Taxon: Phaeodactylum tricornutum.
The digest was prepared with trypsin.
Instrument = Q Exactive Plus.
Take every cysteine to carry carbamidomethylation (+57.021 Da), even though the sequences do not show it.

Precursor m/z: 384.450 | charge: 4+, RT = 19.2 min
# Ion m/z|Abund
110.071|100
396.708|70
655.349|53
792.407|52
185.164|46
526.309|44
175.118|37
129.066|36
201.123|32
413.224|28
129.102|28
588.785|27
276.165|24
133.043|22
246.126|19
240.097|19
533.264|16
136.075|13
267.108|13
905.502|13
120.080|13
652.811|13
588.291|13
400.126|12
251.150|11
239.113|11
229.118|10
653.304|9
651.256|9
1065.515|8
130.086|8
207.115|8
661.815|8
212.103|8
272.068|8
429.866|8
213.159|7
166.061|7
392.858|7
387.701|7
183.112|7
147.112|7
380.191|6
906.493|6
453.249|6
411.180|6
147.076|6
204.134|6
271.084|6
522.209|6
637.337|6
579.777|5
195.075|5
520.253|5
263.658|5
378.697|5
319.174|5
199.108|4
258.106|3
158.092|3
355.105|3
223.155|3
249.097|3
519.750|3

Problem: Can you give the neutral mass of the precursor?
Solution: 1533.771 Da [(m/z − 1.00728) × 4].

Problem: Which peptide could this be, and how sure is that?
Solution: IVEQCIHELHTR
Conf.: 99%

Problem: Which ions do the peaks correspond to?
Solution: y(1) +R (175.12); y(2) +T (276.17); y(3) +H (413.22); y(3)++ (207.12); y(4) +L (526.31); y(4)++ (263.66); y(5) +E (655.35); y(6) +H (792.41); y(6)++ (396.71); y(7)++ +I (453.25); y(8) +C (1065.52); y(8)++ (533.26); y(10)++ +EQ (661.82); b(2) +IV (213.16); y(1)-NH3 (158.09); y(5)-H2O (637.34); y(5)-H2O++ (319.17); y(6)-H2O++ (387.70); y(9)-H2O++ (588.29); y(9)-NH3++ (588.79); y(10)-H2O++ (652.81); y(10)-NH3++ (653.30); a(2) (185.16); precursor-NH3++++ (380.19); int. VE-CO (201.12); int. IH-CO (223.16); int. VE (229.12); int. HT (239.11); int. EQ-H2O (240.10); int. HE-H2O (249.10); int. IH (251.15); int. EQ (258.11); int. HE (267.11); int. CIH (411.18); immonium H (110.07); immonium C(cam) (133.04)

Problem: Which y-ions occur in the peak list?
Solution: y1, y2, y3, y4, y5, y6, y7, y8 and y10.

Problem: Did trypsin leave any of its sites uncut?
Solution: Count: 0.

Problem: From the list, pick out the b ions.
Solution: b2.

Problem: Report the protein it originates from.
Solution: Proteasome subunit beta (PHATRDRAFT_19341, B7FVS5), residues 158 to 169.